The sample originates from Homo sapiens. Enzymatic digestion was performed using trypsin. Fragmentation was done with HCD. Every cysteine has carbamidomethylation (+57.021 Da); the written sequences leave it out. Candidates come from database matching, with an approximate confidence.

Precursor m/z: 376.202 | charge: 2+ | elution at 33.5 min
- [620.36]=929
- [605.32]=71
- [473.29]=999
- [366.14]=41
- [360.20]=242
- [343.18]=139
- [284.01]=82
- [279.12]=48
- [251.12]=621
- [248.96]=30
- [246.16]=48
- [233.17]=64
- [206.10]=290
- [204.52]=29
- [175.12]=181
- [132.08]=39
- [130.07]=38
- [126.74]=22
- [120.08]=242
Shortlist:
* MFLNAR (very likely, 95%)
Mods: none | Molecular formula: C33H54N10O8S | Calculated monoisotopic mass: 750.3847 Da | Intensity explained: 83% | Order taken from the database: none
Peak labels: 120.08 imm F, 175.12 y1, 246.16 y2, 251.12 a2, 279.12 b2, 343.18 y3-17, 360.20 y3, 473.29 y4, 620.36 y5